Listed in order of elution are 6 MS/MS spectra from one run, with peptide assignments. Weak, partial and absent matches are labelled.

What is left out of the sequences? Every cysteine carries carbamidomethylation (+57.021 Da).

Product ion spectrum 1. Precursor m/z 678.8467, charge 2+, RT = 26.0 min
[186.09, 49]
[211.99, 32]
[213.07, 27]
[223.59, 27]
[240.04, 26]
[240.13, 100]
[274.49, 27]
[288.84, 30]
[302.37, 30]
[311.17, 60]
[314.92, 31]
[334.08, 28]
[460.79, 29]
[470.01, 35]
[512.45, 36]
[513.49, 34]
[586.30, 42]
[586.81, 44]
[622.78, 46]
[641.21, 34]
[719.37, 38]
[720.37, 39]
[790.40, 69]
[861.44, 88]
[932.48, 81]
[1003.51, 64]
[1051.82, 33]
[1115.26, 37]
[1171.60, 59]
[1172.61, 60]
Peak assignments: 186.09 -> b2+ | 240.13 -> internal PAA | 311.17 -> internal PAAA | 586.30 -> y13++ | 586.81 -> y13++ iso1 | 719.37 -> y7+ | 790.40 -> y8+ | 861.44 -> y9+ | 932.48 -> y10+ | 1003.51 -> y11+ | 1171.60 -> y13+
Interpretation: GQPAAAAAGSSELAR
Match confidence: 90%
Close rivals: none
Observed mass: 1355.679 Da | Order not shown by the fragments: G1-Q2, P3-A4, G9-R15

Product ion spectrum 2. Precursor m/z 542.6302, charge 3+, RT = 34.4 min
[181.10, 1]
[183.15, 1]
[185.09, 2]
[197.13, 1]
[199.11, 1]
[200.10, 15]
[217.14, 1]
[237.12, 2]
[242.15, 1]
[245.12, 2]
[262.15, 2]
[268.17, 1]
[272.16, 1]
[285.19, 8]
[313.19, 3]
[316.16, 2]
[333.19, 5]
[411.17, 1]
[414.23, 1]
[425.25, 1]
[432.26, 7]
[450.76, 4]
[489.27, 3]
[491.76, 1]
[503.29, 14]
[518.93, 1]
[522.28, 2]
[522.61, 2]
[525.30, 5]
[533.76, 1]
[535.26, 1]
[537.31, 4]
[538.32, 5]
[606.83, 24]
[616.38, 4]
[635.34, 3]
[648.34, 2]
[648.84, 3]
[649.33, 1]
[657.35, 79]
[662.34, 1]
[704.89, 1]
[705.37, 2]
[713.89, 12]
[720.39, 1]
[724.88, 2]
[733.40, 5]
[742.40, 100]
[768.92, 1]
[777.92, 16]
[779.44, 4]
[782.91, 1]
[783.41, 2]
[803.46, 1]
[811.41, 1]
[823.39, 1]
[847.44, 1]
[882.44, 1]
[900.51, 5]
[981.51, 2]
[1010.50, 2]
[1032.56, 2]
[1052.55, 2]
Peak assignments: 200.10 -> b3+ | 242.15 -> internal AGL | 245.12 -> y2-NH3+ | 262.15 -> y2+ | 272.16 -> internal GLT | 285.19 -> a4+ | 313.19 -> b4+ | 316.16 -> y3-NH3+ | 333.19 -> y3+ | 414.23 -> b5+ | 432.26 -> y4+ | 503.29 -> y5+ | 525.30 -> y9++ | 535.26 -> internal TYNR | 606.83 -> y10++ | 616.38 -> y6+ | 648.34 -> y11-H2O++ | 648.84 -> y11-NH3++ | 657.35 -> y11++ | 704.89 -> y12-H2O++ | 705.37 -> y12-NH3++ | 713.89 -> y12++ | 733.40 -> y13-H2O++ | 742.40 -> y13++ | 768.92 -> y14-H2O++ | 777.92 -> y14++ | 779.44 -> y7+ | 847.44 -> b8+ | 1010.50 -> b9+ | 1032.56 -> y9-NH3+
Interpretation: AAGLTYNRYLAVASR
Match confidence: 99%
Close rivals: none
Observed mass: 1624.869 Da | Order not shown by the fragments: N7-R8, S14-R15

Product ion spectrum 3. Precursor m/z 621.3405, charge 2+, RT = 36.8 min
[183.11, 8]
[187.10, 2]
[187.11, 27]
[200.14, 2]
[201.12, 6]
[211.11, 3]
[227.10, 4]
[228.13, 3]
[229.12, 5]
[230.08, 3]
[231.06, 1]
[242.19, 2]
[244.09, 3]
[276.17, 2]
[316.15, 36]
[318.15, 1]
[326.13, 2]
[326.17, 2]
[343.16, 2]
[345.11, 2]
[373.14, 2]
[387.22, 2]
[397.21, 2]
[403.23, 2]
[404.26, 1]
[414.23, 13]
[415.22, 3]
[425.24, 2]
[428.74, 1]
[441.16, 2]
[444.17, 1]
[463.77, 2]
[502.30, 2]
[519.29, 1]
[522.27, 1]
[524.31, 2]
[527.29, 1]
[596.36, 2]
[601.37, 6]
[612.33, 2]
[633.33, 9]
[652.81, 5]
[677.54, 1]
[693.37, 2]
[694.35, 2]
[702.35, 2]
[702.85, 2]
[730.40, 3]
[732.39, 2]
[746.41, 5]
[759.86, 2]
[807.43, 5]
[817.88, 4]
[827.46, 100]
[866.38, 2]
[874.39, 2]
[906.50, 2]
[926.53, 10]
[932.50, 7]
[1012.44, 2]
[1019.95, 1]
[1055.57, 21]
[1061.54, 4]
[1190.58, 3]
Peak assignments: 187.11 -> b2+ | 201.12 -> internal VE-CO | 211.11 -> internal VE-H2O | 227.10 -> internal PE | 229.12 -> internal VE | 316.15 -> b3+ | 326.17 -> internal EVP | 387.22 -> a4+ | 397.21 -> b4-H2O+ | 403.23 -> y3+ | 414.23 -> y7++ | 415.22 -> b4+ | 425.24 -> internal VEVP | 463.77 -> y8++ | 502.30 -> y4+ | 519.29 -> y9-H2O++ | 524.31 -> internal PEVVV | 601.37 -> y5+ | 730.40 -> y6+ | 827.46 -> y7+ | 926.53 -> y8+ | 1055.57 -> y9+
Interpretation: SVEVPEVVVER
Match confidence: 99%
Close rivals: none
Observed mass: 1240.666 Da | Order not shown by the fragments: S1-V2, V9-R11
Probable co-eluting peptide: LNDDVNEEWINDKTR, charge 3, m/z 620.96; its peaks: 228.13 -> b2+ | 276.17 -> y2+ | 343.16 -> b3+ | 404.26 -> y3+ | 633.33 -> y5+ | 746.41 -> y6+ | 932.50 -> y7+ | 1061.54 -> y8+ | 1190.58 -> y9+

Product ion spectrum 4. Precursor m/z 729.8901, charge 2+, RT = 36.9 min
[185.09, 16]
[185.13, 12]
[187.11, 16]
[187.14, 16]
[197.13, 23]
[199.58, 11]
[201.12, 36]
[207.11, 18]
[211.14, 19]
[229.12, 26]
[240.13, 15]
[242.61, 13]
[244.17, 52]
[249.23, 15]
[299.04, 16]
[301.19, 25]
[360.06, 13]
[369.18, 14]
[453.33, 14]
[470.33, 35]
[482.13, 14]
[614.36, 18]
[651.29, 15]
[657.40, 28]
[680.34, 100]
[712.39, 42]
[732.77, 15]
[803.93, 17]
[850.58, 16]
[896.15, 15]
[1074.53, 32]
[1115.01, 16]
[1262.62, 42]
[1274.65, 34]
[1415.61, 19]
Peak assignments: 185.13 -> b2+ | 244.17 -> a3+ | 657.40 -> y6+ | 1074.53 -> y9+ | 1274.65 -> y11+
Interpretation: IASLCEQAGLLQR
Match confidence: 90%
Close rivals: none
Observed mass: 1457.766 Da | Order not shown by the fragments: I1-A2, S3-L4, C5-Q7, A8-R13

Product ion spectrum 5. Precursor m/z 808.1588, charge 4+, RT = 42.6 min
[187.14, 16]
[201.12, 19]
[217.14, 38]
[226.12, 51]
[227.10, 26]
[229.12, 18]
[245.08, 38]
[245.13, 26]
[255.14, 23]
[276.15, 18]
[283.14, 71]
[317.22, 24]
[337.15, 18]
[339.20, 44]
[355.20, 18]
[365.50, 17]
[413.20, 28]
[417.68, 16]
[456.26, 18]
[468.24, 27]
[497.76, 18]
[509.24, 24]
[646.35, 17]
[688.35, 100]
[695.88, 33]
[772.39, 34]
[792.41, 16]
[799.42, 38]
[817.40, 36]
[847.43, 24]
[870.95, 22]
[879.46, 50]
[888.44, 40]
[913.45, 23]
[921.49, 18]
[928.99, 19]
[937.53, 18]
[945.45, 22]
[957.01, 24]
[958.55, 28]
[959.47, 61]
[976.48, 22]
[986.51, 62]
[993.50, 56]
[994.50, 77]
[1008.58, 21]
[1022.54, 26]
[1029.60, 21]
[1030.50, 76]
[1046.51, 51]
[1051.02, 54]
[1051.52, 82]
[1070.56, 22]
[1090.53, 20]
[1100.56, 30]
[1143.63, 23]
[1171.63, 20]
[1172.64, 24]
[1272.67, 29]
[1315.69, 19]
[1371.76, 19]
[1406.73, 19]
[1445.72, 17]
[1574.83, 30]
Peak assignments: 187.14 -> a2+ | 276.15 -> y2+ | 413.20 -> internal PSID | 688.35 -> y6+ | 772.39 -> b13++ | 817.40 -> y7+ | 870.95 -> b15-NH3++ | 879.46 -> b15++ | 888.44 -> y8+ | 928.99 -> b16++ | 959.47 -> y9+ | 986.51 -> b17++ | 1030.50 -> y10+ | 1051.02 -> b18++ | 1051.52 -> b18++ iso1 | 1100.56 -> b19++
Interpretation: TLKNIEEARPFEDLTVDEVAAAEPSIDEK
Match confidence: 90%
Close rivals: none
Observed mass: 3228.606 Da | Order not shown by the fragments: T1-D13, L14-T15, P24-D27, E28-K29

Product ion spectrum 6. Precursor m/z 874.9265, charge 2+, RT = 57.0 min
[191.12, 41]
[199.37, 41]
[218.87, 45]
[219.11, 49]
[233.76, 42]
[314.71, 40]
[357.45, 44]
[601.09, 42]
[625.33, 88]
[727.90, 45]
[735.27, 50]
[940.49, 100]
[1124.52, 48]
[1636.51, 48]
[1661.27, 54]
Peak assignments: 191.12 -> a2+ | 219.11 -> b2+ | 625.33 -> y5+ | 940.49 -> y8+ | 1124.52 -> b10+
Interpretation: FAEFAGWPFAPFSFK
Match confidence: 60%
Close rivals: none of these [40%]
Observed mass: 1747.838 Da

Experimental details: The sample was sourced from Thermochaetoides thermophila. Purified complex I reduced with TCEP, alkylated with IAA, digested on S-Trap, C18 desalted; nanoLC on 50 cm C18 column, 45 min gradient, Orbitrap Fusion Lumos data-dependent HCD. Digestion was done with trypsin. Fragmentation: HCD; instrument: Orbitrap Fusion Lumos.